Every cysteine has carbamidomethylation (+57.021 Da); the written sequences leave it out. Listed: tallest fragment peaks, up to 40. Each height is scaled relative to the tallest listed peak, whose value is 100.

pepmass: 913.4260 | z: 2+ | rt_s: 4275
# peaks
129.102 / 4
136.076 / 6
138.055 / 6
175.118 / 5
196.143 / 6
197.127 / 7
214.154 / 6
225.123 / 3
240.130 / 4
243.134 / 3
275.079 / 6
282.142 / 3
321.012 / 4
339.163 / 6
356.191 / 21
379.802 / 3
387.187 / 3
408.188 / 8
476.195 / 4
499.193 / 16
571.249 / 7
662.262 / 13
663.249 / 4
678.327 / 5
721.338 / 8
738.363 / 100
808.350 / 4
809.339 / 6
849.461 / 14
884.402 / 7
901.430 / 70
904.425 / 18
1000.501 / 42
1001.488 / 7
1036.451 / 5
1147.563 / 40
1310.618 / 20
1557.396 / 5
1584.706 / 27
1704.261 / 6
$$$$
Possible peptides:
  QLGGCYFVYPGASHNR	0.99
Formula: C81H116N24O23S; Theoretical neutral mass: 1824.8366 Da; Mass error: +0.5 ppm; Share of listed intensity explained: 80%; Source protein: SAMHD1 (MEDL_7846, A0A8S3QB90); Protein's organism: Mytilus edulis; Precursor neutral mass: 1824.837 Da
Fragment ions:
  136.076 immonium Y
  175.118 y1
  214.154 a2
  225.123 b2-NH3
  275.079 internal GGC
  282.142 b3-NH3
  339.163 b4-NH3
  356.191 b4
  499.193 b5-NH3
  662.262 b6-NH3
  721.338 y7-NH3
  738.363 y7
  808.350 b7-H2O
  809.339 b7-NH3
  884.402 y8-NH3
  901.430 y8
  904.425 precursor-H2O++
  1000.501 y9
  1147.563 y10
  1310.618 y11
  1584.706 y14

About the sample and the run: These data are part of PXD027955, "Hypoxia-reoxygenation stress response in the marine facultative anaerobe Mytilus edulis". The sample originates from Mytilus edulis. Digestive gland mitochondria; Pro-Q Diamond phosphoprotein enrichment; short SDS-PAGE, in-gel reduction, alkylation, trypsin digestion, StageTip cleanup; nano-LC reversed phase ESI-MS/MS on Q Exactive Plus, label-free. Sample details: material: digestive gland mitochondria; extract: phosphoprotein enrichment; treatment: hypoxia-reoxygenation (10 min anoxia, 15 min reoxygenation). Proteolysis was carried out with trypsin.